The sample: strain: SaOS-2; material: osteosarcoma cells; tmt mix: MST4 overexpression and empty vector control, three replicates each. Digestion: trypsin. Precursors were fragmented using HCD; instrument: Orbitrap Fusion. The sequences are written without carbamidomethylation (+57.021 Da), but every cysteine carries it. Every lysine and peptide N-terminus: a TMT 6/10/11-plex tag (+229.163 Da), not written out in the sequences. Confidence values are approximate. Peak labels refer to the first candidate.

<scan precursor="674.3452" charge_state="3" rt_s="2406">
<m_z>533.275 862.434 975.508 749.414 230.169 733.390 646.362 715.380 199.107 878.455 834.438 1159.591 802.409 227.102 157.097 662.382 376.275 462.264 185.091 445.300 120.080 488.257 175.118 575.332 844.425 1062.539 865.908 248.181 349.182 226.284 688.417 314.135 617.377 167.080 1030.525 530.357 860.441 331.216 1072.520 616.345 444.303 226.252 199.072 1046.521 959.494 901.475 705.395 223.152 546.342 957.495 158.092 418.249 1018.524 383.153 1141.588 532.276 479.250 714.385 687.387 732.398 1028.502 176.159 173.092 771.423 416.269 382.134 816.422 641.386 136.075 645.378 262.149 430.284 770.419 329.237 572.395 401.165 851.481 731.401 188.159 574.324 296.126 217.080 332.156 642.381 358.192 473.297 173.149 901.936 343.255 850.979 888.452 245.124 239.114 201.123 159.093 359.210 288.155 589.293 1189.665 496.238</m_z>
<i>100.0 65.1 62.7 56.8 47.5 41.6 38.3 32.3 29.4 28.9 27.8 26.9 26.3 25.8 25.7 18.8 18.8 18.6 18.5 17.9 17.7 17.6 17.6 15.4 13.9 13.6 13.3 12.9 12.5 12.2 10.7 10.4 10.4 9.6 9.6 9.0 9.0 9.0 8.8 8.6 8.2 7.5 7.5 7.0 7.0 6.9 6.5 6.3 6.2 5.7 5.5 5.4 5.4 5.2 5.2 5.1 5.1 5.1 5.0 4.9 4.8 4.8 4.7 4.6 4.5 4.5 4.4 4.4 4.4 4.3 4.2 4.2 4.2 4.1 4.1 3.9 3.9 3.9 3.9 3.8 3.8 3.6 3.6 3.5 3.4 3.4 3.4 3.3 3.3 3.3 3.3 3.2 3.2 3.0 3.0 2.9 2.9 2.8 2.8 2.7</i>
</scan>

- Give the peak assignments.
  y1 +R at 175.12 | y2 +S at 262.15 | y3 +S at 349.18 | y4 +L at 462.26 | y6 +SI at 662.38 | y7 +S at 749.41 | y8 +E at 878.46 | y9 +P at 975.51 | y9++ at 488.26 | y10 +S at 1062.54 | y11 +P at 1159.59 | b1 +T at 331.22 | b2 +S at 418.25 | b3 +D at 533.28 | b4 +I at 646.36 | b5 +S at 733.39 | b6 +E at 862.43 | b7 +P at 959.49 | b8 +S at 1046.52 | y1-NH3 at 158.09 | y2-NH3 at 245.12 | y3-NH3 at 332.16 | y7-H2O at 731.40 | y8-H2O at 860.44 | y9-H2O at 957.50 | y9-H2O++ at 479.25 | y11-H2O at 1141.59 | b5-H2O at 715.38 | b6-H2O at 844.43 | b8-H2O at 1028.50 | a5 at 705.40 | a6 at 834.44 | a8 at 1018.52 | int. PS-CO at 157.10 | int. PS-H2O at 167.08 | int. PS at 185.09 | int. SE-H2O at 199.07 | int. EP-CO at 199.11 | int. IS at 201.12 | int. SE at 217.08 | int. EP at 227.10 | int. SSI at 288.16 | int. SEP-H2O at 296.13 | int. SEP at 314.14 | int. SEPS at 401.17 | intact tag at 230.17

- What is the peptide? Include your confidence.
  TSDISEPSPESSILSSR [0.99]

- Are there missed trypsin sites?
  None were missed.